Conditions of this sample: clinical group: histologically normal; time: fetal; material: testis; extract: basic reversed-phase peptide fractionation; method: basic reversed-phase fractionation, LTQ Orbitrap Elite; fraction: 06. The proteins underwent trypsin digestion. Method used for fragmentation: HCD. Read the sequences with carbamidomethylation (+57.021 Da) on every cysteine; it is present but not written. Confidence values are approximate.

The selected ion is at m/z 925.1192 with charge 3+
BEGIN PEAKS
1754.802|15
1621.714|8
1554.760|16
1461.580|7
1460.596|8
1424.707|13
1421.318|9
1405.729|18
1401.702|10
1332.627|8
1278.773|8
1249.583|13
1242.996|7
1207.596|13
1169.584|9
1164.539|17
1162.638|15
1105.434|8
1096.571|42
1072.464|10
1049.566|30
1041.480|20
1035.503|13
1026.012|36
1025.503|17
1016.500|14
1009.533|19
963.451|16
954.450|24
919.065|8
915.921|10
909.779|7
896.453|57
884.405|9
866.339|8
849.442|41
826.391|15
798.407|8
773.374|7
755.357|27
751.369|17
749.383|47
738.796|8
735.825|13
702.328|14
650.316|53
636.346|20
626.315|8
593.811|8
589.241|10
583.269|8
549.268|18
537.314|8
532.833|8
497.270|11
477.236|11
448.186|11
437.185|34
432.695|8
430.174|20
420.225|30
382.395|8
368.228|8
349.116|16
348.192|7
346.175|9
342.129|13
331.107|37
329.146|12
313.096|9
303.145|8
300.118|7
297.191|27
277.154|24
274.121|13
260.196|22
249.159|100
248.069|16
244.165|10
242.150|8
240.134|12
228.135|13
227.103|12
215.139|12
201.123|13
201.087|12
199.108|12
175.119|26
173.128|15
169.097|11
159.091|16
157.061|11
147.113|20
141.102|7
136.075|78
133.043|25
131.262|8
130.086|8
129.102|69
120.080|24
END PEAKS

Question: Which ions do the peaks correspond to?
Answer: y1 +K at 147.113 | y2 +I at 260.196 | y3 +C at 420.225 | y4 +E at 549.268 | y5 +T at 650.316 | y6 +V at 749.383 | y7 +F at 896.453 | y8 +L at 1009.533 | y9 +S at 1096.571 | y12 +EAQ at 1424.707 | y18^2 at 1025.503 | b2 +YI at 277.154 | b3 +C at 437.185 | y1-H2O at 129.102 | y1-NH3 at 130.086 | y10-NH3 at 1207.596 | y18-H2O^2 at 1016.500 | a2 at 249.159 | internal-PAK at 297.191 | internal-EAQ at 329.146 | internal-CST-H2O at 331.107 | internal-SLF at 348.192 | internal-CST at 349.116 | internal-PAKA at 368.228 | internal-CSTV at 448.186 | internal-FVTE at 477.236 | internal-PAKAE at 497.270 | internal-PAKAEE at 626.315 | F immonium at 120.080 | C(cam) immonium at 133.043 | Y immonium at 136.075 | y18^2 M+1 at 1026.012

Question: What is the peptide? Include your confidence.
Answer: YICSTVPAKAEEEAQSLFVTECIK
ID confidence: confident, 99%